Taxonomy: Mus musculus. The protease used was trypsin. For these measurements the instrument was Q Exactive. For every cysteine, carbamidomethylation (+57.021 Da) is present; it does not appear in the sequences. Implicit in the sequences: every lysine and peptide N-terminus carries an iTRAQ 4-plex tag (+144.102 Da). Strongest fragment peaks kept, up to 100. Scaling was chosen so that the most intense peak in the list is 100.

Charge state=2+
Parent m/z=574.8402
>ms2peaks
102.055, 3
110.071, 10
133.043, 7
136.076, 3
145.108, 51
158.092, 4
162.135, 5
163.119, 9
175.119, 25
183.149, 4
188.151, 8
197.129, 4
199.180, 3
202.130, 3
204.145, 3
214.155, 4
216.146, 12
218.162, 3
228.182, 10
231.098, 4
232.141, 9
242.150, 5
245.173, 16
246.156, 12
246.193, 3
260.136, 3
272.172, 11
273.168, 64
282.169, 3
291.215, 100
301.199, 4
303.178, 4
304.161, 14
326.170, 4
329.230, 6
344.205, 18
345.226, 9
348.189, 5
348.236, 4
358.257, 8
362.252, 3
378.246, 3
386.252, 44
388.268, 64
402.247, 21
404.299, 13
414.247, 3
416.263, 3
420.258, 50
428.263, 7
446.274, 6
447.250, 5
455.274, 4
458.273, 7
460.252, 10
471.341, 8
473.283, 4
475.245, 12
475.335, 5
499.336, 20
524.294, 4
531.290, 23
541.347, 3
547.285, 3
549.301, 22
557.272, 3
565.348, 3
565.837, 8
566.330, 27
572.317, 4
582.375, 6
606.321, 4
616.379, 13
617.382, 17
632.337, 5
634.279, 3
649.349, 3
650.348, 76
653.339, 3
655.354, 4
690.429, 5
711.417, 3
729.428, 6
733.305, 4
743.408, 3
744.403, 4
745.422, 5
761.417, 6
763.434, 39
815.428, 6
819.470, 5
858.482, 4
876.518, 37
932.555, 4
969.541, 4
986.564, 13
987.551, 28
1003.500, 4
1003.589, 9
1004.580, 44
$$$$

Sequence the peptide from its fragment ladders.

The neutral mass is 1147.666 Da for the 2+ precursor at m/z 574.8402.

From a start of water plus a proton (19.018), the y ions read from the C-terminal end:
y1 291.215: +272.197 = K(+144.10)
y2 420.258: +129.043 = E
y3 549.301: +129.043 = E
y4 650.348: +101.047 = T
y5 763.434: +113.086 = L/I
y6 876.518: +113.084 = L/I
From the end of the y ladder to the whole peptide (MH+): 272.16 = Q with the terminal +144.10

We read the b series from the N-terminus, starting from a proton (1.007):
b1 273.168: +272.161 = Q with the terminal +144.10
b2 386.252: +113.084 = L/I
b3 499.336: +113.084 = L/I
b5 729.428: +230.092 = a gap that fits E + T, or M + V (order open)
Going from the last b ion to the whole peptide (MH+ minus water): 401.23 = a gap that fits E + K(+144.10) (order open)

The matched peptide reads QLITEEK and has a calculated mass of 1147.669 Da. The steps do not tell L from I, so the letters chosen there are not shown by the ladders.

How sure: confident, 99%
Ion assignments: {"E immonium": 102.055, "whole tag": 145.108, "int TE": 231.098, "a1": 245.173, "b1": 273.168, "y1": 291.215, "a2": 358.257, "b2": 386.252, "y2-H2O": 402.247, "y2": 420.258, "a3": 471.341, "b3": 499.336, "y3-H2O": 531.290, "y3": 549.301, "parent-H2O 2+": 565.837, "parent-NH3 2+": 566.330, "b4-H2O": 582.375, "y4-H2O": 632.337, "y4": 650.348, "b5-H2O": 711.417, "b5": 729.428, "y5-H2O": 745.422, "y5": 763.434, "y6": 876.518}